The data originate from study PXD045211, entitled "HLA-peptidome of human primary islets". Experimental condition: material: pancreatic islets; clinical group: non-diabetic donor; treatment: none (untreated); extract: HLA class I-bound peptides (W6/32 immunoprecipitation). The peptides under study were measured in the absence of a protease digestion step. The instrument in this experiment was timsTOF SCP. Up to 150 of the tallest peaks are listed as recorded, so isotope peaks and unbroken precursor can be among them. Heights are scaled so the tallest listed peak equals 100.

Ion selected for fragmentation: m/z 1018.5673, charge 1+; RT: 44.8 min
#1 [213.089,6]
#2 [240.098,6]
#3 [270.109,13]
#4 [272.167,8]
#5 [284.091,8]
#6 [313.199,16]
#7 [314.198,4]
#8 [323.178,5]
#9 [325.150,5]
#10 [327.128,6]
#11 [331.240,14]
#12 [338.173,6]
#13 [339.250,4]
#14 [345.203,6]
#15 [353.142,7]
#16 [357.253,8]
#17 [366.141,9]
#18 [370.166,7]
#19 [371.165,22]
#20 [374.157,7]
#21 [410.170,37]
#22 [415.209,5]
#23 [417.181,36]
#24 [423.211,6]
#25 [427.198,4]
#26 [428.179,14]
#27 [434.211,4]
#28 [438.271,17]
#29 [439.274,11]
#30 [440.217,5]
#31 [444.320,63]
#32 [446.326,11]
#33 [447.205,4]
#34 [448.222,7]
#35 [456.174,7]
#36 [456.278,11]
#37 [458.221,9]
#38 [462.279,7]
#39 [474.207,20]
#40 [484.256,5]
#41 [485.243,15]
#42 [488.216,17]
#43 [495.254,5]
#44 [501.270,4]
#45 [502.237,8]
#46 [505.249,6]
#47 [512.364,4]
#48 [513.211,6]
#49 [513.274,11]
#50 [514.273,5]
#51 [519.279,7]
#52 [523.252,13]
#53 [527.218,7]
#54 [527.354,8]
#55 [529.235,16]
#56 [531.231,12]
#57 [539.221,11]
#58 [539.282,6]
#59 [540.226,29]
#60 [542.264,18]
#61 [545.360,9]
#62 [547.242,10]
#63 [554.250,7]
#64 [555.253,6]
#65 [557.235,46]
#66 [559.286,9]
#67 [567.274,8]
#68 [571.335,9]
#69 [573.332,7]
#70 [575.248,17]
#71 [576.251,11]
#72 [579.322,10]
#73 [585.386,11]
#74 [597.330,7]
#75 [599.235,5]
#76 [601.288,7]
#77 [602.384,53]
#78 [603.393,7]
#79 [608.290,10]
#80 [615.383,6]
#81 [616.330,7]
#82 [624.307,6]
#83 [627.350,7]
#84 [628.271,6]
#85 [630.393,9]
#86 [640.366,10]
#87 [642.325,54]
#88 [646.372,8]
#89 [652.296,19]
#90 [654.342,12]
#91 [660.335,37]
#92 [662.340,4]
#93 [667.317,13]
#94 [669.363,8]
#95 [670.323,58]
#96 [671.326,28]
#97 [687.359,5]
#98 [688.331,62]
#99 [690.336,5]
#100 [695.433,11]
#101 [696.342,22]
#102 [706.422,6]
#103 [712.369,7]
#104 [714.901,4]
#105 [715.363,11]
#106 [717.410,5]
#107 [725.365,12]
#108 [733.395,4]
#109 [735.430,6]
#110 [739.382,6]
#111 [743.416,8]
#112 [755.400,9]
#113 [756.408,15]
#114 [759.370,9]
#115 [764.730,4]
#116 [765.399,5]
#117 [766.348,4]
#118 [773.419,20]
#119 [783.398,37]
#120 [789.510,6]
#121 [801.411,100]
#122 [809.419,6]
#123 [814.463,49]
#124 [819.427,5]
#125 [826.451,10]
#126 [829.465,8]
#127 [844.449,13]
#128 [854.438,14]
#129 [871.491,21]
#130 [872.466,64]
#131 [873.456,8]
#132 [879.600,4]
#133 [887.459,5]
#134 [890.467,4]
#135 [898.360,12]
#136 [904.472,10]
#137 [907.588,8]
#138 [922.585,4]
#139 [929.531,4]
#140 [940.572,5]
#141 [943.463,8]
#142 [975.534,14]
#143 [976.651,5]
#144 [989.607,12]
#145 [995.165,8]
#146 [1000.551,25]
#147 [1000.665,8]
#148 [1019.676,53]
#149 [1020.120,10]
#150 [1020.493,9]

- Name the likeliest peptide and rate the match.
  FGPDGTLLAK (99%)

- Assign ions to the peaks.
  int(PD) = 213.089 | int(GPD) = 270.109 | int(GPDG) = 327.128 | y(3) = 331.240 | b(4) = 417.181 | y(4) = 444.320 | b(5)-H2O = 456.174 | b(5) = 474.207 | y(5)-H2O = 527.354 | y(5) = 545.360 | b(6)-H2O = 557.235 | b(6) = 575.248 | b(6) isotope = 576.251 | int(PDGTLL) = 597.330 | y(6) = 602.384 | y(6) isotope = 603.393 | a(7) = 660.335 | b(7)-H2O = 670.323 | b(7)-H2O isotope = 671.326 | b(7) = 688.331 | y(7) = 717.410 | a(8) = 773.419 | b(8)-H2O = 783.398 | b(8) = 801.411 | y(8) = 814.463 | a(9) = 844.449 | b(9)-H2O = 854.438 | y(9) = 871.491 | b(9) = 872.466 | b(9) isotope = 873.456 | parent-H2O = 1000.551

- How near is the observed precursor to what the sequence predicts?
  m/z calculated: 1018.5568. Resulting error: +10.3 ppm.

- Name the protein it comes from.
  Omega-amidase NIT2 (NIT2, Q9NQR4), residues 100 to 109.